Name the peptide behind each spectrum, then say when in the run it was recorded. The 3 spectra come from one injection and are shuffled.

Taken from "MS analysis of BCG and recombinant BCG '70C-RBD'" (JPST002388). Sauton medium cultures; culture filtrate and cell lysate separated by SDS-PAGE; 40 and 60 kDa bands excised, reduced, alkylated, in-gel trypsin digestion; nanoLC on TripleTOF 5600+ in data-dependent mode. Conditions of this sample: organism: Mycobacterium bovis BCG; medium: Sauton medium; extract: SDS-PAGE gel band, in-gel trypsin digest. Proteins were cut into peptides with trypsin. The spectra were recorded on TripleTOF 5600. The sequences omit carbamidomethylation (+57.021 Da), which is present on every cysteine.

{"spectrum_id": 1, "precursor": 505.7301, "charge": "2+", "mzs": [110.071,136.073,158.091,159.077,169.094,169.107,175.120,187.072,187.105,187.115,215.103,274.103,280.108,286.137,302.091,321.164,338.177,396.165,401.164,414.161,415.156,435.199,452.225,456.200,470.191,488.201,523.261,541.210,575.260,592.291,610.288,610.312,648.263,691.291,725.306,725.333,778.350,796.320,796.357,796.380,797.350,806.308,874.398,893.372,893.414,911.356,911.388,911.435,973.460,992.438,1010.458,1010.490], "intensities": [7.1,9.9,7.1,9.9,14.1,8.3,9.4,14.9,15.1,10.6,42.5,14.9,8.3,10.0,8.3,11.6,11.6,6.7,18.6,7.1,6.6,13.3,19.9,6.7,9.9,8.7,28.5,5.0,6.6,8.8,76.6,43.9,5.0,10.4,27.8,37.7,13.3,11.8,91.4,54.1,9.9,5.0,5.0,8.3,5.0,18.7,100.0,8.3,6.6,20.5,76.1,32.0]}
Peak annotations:
- y1 +R, 175.120
- y2 +Y, 338.177
- y3 +N, 452.225
- y4 +A, 523.261
- y5 +S, 610.288
- y6 +D, 725.333
- y7 +A, 796.357
- y8 +D, 911.388
- y8²⁺, 456.200
- b2 +VD, 215.103
- b3 +A, 286.137
- b4 +D, 401.164
- b5 +S, 488.201
- y1-NH3, 158.091
- y2-NH3, 321.164
- y3-NH3, 435.199
- y5-H2O, 592.291
- y7-H2O, 778.350
- y8-H2O, 893.372
- b5-H2O, 470.191
- b6-H2O, 541.210
- a2, 187.105
- precursor, 1010.458
- int(SA), 159.077
- int(DA), 187.072
- int(ADS), 274.103
- immonium Y, 136.073
- y7 13C, 797.350
Rank 1: VDADSANYR
Confidence: secure, 99%
Elution time: 12.1 minutes

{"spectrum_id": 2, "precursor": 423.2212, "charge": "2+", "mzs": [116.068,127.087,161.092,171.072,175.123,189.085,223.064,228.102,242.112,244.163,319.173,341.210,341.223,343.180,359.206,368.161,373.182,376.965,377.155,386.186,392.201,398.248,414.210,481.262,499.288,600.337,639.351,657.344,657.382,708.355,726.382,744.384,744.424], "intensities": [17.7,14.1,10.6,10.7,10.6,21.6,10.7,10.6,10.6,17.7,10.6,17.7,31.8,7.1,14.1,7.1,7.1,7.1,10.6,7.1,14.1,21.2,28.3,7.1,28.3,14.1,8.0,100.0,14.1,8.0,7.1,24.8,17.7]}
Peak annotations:
- y2 +PK, 244.163
- y3 +P, 341.223
- y4 +G, 398.248
- y5 +T, 499.288
- y6 +T, 600.337
- y7 +G, 657.344
- y8 +S, 744.384
- b2 +TS, 189.085
- y5-H2O, 481.262
- y7-H2O, 639.351
- y8-H2O, 726.382
- b2-H2O, 171.072
- b3-H2O, 228.102
- a2, 161.092
- precursor-H2O²⁺, 414.210
Rank 1: TSGTTGPPK
Confidence: secure, 99%
Elution time: 8.8 minutes

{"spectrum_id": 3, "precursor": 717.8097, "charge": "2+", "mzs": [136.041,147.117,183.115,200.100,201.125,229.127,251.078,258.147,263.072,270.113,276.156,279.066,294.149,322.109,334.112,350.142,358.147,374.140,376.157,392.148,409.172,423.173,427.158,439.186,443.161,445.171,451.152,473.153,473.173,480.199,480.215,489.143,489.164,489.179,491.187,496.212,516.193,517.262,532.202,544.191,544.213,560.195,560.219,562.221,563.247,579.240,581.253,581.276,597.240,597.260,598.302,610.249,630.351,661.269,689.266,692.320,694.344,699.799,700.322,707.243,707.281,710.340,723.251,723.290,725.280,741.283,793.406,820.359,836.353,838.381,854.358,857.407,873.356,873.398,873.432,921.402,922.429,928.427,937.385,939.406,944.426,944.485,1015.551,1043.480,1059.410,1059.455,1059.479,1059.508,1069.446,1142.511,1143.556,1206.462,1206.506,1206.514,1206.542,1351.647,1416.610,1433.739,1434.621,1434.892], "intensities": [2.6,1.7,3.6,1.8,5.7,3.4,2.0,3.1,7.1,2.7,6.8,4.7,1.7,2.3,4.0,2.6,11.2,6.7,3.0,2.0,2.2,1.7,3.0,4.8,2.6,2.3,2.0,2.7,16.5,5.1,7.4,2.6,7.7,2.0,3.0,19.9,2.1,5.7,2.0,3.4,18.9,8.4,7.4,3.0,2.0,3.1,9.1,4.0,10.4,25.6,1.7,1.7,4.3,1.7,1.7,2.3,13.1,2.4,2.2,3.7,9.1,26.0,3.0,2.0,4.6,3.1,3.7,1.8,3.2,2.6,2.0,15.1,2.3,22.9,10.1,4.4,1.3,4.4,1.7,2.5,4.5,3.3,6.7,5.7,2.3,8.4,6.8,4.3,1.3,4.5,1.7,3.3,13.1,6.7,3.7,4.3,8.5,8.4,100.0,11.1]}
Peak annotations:
- y1 +K, 147.117
- y2 +E, 276.156
- y3 +M(+31.99), 439.186
- y4 +G, 496.212
- y5 +T, 597.260
- y6 +L, 710.340
- y7 +Y, 873.398
- y8 +A, 944.426
- y9 +D, 1059.455
- y10 +M(+15.99), 1206.506
- b2 +EV, 229.127
- b3 +M(+15.99), 376.157
- b4 +D, 491.187
- b5 +A, 562.221
- b6 +Y, 725.280
- b7 +L, 838.381
- b8 +T, 939.406
- y2-H2O, 258.147
- y5-H2O, 579.240
- y6-H2O, 692.320
- y10-CH4SO, 1142.511
- b3-H2O, 358.147
- b4-H2O, 473.173
- b5-H2O, 544.213
- b6-H2O, 707.281
- b7-H2O, 820.359
- b8-H2O, 921.402
- a2, 201.125
- precursor, 1434.621
- int(TGM(+31.99)), 322.109
- int(M(+15.99)DA), 334.112
- int(DAY), 350.142
- int(TGM(+31.99)E), 451.152
Rank 1: EVM(+15.99)DAYLTGM(+31.99)EK
Confidence: probable, 90%
Elution time: 16.4 minutes